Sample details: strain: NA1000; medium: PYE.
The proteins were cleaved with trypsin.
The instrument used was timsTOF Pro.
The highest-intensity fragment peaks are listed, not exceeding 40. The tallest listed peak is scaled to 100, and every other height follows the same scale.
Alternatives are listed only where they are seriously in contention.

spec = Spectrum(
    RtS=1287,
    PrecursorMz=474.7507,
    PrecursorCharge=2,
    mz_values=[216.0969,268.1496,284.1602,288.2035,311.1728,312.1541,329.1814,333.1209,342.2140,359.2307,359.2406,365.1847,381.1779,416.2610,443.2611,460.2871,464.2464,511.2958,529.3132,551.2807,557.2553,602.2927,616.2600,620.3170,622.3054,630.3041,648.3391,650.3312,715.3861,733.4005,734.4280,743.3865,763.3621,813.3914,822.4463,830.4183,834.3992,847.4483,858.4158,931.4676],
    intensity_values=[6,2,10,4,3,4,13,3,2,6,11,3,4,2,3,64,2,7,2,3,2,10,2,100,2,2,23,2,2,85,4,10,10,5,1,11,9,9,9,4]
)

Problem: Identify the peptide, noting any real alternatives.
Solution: TNLC[Carbamidomethyl]TAIR 99%

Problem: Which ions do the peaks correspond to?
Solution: 620.32 -> y5 | 733.40 -> y6 | 460.29 -> y4 | 329.18 -> b3 | 830.42 -> y7-17 | 359.24 -> y3 | 847.45 -> y7 | 216.10 -> b2 | 312.15 -> b3-17 | 288.20 -> y2 | 443.26 -> y4-17 | 311.17 -> b3-18 | 333.12 -> int. C[Carbamidomethyl]TA | 342.21 -> y3-17 | 715.39 -> y6-18
Likely co-fragmented peptide: LADPSVSMK (2+, m/z 474.25): 365.18 -> y3 | 551.28 -> y5 | 648.34 -> y6 | 763.36 -> y7 | 834.40 -> y8